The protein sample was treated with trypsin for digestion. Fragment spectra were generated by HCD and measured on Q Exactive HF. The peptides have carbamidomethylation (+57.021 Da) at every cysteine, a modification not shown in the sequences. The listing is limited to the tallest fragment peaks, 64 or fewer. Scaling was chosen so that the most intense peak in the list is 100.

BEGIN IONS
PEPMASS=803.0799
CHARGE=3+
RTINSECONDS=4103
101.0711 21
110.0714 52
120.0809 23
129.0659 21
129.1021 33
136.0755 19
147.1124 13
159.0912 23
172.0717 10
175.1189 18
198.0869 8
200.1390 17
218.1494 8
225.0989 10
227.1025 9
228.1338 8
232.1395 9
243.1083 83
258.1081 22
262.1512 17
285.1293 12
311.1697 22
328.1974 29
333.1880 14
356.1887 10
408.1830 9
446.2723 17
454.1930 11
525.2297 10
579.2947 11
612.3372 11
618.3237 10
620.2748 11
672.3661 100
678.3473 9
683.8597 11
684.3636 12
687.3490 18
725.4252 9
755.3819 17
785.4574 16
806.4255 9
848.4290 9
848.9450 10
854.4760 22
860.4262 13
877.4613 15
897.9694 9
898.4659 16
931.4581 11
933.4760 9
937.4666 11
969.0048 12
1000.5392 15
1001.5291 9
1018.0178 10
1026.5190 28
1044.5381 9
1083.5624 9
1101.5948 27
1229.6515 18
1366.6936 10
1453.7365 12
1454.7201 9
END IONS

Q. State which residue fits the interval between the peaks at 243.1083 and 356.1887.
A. Between the peaks lies a gap of 113.0804, matching leucine or isoleucine (L/I), for which the residue mass is 113.0841.

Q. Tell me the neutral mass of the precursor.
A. A neutral mass of 2406.218 Da follows from (m/z − 1.00728) × 3.

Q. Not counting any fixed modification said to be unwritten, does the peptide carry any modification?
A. None to report.

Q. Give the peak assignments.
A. 175.1189 is y1+ | 232.1395 is y2+ | 333.1880 is y3+ | 446.2723 is y4+ | 672.3661 is y6+ | 785.4574 is y7+ | 1000.5392 is y9+ | 1101.5948 is y10+ | 1229.6515 is y11+ | 1366.6936 is y12+ | 683.8597 is y12++ | 1453.7365 is y13+ | 848.4290 is y15++ | 897.9694 is y16++ | 933.4760 is y17++ | 969.0048 is y18++ | 1026.5190 is y19++ | 129.0659 is b2+ | 243.1083 is b3+ | 356.1887 is b4+ | 1018.0178 is y19-NH3++ | 225.0989 is b3-H2O+ | 454.1930 is b5-NH3+ | 525.2297 is b6-NH3+ | 937.4666 is b10-NH3+ | 101.0711 is a2+ | 328.1974 is a4+ | 172.0717 is internal GN | 200.1390 is internal NI-CO | 227.1025 is internal PE | 228.1338 is internal NI | 258.1081 is internal DAA | 110.0714 is imm(H) | 684.3636 is y12++ isotope | 898.4659 is y16++ isotope

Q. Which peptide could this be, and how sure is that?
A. AGNIDAAVELSHQTNTLPEITGR
Reliability: 0.99